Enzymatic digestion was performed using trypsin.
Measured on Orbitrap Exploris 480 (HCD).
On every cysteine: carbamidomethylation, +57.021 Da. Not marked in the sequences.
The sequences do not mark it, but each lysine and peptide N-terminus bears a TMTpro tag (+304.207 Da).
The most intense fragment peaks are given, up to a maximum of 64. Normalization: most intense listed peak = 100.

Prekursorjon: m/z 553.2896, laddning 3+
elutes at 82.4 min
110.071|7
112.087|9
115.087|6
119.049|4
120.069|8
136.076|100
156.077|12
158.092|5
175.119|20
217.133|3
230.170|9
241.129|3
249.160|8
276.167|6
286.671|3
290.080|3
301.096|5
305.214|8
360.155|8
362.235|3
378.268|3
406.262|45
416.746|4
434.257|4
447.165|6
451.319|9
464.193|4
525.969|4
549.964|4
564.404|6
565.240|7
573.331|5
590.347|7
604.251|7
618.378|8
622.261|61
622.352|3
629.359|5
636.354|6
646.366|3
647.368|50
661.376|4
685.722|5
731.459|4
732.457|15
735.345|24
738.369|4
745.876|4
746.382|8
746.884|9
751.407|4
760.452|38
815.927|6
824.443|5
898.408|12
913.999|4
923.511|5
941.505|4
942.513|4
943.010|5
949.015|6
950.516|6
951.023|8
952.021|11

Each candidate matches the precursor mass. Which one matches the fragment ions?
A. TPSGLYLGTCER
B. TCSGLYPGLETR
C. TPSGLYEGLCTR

Option: A; peptide: TPSGLYLGTCER.

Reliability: 0.99
Matched peaks: 136.076 [imm. Y]; 622.261 [y5]; 647.368 [b4]; 406.262 [b1]; 760.452 [b5]; 735.345 [y6]; 175.119 [y1]; 732.457 [a5]; 898.408 [y7]; 112.087 [imm. R-NH3]; 305.214 [intact tag]; 604.251 [y5-H2O]; 590.347 [b3]; 565.240 [y4]; 447.165 [y3-NH3]; 923.511 [b6]; 629.359 [b4-H2O]; 158.092 [y1-NH3]; 464.193 [y3]; 290.080 [CE internal]; 378.268 [a1]